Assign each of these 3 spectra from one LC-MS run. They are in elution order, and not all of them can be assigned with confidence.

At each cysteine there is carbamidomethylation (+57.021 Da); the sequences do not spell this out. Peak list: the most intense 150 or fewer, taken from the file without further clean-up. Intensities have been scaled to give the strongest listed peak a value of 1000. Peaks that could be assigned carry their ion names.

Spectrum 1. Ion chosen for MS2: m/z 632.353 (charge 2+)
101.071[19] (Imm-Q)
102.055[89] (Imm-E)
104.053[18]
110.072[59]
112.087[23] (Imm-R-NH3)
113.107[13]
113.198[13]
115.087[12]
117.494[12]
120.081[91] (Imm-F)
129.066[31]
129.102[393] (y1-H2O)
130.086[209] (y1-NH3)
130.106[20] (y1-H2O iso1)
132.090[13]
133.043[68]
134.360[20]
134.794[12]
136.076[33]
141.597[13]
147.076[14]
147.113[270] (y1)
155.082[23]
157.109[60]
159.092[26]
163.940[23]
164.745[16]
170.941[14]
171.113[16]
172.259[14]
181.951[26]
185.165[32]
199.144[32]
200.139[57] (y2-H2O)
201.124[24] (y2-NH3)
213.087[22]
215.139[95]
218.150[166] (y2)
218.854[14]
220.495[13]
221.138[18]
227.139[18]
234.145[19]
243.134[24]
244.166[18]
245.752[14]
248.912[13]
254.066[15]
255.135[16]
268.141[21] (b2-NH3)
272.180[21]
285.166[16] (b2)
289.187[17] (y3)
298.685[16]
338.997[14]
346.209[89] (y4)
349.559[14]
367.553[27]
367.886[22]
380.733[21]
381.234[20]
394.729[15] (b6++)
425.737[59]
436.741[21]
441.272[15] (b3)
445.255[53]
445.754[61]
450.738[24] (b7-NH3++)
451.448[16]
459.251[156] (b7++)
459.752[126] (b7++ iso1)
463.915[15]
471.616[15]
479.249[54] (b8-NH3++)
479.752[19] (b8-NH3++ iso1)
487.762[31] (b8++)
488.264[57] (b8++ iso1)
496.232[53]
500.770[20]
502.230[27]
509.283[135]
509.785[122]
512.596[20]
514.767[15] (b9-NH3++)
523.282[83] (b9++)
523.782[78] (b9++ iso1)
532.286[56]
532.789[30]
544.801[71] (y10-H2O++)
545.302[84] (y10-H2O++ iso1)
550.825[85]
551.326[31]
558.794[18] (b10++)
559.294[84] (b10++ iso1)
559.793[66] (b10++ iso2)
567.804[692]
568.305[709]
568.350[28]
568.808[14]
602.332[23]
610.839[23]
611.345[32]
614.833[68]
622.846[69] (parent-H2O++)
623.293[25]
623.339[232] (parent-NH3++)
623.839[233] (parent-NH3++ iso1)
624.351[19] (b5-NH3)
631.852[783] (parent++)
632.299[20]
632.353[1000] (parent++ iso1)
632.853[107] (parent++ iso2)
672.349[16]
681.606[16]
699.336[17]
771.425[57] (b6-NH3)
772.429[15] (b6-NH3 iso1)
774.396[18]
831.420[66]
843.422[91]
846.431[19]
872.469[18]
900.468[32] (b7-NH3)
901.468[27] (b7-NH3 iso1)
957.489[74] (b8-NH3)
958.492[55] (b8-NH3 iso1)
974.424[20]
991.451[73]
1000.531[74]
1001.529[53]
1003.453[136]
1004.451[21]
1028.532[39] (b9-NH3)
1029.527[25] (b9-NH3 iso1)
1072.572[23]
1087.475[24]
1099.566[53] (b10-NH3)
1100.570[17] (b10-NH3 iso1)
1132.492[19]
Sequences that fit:
1. RQRLSFEGAAK picked at isotope +1, probability 0.99
PTMs: none | Molecular formula: C54H91N19O16 | Matched intensity: 56% | Bonds covered: 7 of 10 | Protein match: Centromere protein V (Cenpv, Q9CXS4) | Species: Mus musculus | Order not fixed by the main ion series: R1-Q2, L4-F6

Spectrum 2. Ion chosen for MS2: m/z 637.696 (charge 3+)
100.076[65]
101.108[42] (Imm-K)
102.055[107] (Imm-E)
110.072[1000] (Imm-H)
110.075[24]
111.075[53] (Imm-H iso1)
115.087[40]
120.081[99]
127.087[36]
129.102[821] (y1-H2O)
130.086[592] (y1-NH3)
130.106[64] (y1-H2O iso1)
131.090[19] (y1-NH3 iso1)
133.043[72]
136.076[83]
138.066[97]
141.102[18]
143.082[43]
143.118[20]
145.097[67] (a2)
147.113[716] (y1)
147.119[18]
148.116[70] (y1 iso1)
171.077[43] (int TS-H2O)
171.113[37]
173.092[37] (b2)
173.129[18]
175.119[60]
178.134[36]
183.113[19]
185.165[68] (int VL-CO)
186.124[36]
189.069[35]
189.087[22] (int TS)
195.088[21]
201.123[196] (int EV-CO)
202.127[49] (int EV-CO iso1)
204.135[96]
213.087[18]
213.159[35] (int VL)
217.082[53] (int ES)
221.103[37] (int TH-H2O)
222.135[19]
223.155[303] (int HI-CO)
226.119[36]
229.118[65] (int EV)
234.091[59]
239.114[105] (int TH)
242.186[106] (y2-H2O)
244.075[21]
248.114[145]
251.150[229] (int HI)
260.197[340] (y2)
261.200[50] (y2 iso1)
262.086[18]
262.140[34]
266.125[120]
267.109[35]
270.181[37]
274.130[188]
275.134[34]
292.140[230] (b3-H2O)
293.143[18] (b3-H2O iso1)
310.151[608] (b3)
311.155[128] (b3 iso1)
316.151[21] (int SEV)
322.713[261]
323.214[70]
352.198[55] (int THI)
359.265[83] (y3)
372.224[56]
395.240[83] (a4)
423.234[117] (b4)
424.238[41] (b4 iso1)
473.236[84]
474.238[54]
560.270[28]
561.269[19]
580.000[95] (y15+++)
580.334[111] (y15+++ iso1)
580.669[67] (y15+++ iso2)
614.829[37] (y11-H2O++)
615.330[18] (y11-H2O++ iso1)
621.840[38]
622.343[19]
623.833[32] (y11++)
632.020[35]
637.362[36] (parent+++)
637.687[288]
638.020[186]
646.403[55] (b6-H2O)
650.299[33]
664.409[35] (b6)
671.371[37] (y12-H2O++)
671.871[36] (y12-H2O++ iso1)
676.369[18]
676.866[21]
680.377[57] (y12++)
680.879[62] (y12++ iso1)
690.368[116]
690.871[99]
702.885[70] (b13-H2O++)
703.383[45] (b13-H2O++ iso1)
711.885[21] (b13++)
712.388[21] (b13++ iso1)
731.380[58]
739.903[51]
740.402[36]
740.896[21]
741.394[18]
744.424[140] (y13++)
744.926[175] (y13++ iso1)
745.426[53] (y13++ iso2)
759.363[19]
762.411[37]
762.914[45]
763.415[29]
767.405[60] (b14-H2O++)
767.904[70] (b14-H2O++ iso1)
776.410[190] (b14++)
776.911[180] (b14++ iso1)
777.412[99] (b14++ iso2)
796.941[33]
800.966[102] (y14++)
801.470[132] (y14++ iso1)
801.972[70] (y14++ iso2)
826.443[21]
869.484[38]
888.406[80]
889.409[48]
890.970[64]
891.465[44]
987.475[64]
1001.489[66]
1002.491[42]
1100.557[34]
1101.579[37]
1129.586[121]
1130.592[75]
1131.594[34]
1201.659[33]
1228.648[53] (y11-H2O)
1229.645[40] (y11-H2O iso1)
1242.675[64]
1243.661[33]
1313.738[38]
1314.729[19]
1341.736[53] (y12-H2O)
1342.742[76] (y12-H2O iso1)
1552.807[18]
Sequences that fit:
1. ATHIKLPRTSTESEVLK picked at isotope +1, probability 0.99
PTMs: none | Molecular formula: C83H144N24O27 | Matched intensity: 67% | Bonds covered: 9 of 16 | Protein match: C-1-tetrahydrofolate synthase, cytoplasmic (Mthfd1, Q922D8) | Species: Mus musculus | Order not fixed by the main ion series: A1-T2, P7-S13

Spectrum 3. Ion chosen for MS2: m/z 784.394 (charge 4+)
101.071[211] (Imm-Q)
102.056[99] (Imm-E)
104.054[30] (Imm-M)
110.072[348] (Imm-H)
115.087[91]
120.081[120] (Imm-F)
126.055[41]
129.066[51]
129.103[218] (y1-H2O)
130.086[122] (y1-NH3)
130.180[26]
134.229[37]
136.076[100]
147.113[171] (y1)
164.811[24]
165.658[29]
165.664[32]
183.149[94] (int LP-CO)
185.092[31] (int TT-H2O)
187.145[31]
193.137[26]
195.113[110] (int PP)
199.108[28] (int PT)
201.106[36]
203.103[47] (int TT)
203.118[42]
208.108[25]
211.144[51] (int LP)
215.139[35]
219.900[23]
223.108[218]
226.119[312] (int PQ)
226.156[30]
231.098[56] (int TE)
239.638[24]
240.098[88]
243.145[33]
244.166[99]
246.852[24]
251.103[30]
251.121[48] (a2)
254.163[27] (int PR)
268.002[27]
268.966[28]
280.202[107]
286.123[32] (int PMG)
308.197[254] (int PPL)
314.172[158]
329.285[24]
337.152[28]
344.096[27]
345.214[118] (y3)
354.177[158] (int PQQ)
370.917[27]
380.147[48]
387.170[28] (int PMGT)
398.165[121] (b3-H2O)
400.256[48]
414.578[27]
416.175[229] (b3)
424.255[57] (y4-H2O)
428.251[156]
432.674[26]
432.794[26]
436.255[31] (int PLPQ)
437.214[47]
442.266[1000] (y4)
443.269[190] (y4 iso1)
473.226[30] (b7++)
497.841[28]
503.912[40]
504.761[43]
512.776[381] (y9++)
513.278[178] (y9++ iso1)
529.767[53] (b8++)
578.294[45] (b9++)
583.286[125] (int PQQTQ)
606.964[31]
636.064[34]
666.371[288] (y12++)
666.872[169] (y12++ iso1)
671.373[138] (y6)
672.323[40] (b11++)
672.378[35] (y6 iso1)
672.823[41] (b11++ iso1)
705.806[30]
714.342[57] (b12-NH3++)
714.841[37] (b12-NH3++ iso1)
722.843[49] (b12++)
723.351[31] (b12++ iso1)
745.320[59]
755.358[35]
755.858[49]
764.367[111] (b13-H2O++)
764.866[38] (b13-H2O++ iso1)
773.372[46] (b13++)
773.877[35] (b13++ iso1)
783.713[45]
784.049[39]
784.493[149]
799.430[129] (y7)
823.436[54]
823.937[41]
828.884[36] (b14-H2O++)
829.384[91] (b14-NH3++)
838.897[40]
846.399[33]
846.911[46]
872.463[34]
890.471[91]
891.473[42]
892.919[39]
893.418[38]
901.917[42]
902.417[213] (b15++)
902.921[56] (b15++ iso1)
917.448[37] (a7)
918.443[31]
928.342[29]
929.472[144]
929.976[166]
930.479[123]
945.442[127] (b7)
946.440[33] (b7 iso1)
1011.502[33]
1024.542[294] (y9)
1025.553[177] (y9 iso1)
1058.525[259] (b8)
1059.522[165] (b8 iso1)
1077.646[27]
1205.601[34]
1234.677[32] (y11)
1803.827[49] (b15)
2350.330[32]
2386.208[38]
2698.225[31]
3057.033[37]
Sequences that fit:
1. FMHPRFELPMGTTEQ(deam)PPLPQQTQPPTK, probability 0.70
2. FMHPRFELPMGTTEQPPLPQQTQPPTK picked at isotope +1, probability 0.20
Protein match: Cleavage and polyadenylation specificity factor subunit 4 (Cpsf4, Q8BQZ5) | Species: Mus musculus

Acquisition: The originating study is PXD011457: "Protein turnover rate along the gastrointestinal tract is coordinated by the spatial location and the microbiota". The biological material was derived from Mus musculus. The peptides come from proteins digested with trypsin. Fragmentation technique: HCD.